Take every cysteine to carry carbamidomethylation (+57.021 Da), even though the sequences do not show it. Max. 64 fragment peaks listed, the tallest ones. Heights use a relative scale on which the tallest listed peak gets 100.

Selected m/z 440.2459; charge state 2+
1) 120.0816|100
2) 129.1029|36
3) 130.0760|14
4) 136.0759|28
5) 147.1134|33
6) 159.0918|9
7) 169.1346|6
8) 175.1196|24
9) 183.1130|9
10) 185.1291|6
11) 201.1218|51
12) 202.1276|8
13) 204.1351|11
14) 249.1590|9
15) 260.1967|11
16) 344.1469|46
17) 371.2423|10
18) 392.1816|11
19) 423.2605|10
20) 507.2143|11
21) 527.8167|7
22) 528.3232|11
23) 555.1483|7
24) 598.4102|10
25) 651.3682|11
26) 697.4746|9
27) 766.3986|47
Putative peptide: LDDLYLK
Probability correct: 99%
Modifications: none
Molecular formula: C41H66N8O13
Theoretical neutral mass: 878.4749 Da
Precursor error: +2.6 ppm
Share of listed intensity explained: 54%
Bonds covered: 6 of 6
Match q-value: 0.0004
Protein match: Membrane protein insertase YidC (yidC, Q576U0)
Position in protein: 115-121
Protein's organism: Brucella abortus
Precursor neutral mass: 878.477 Da
Fragment annotation: 147.1134 -> y1, 260.1967 -> y2, 423.2605 -> y3, 651.3682 -> y5, 766.3986 -> y6, 344.1469 -> b3, 129.1029 -> y1-H2O, 201.1218 -> a2, 392.1816 -> int DLY, 136.0759 -> Imm-Y, 202.1276 -> a2 M+1

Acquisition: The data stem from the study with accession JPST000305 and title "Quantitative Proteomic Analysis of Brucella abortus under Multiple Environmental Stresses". The sample under study is from Brucella abortus. Digestion: trypsin. Tandem mass spectra were obtained on Q Exactive.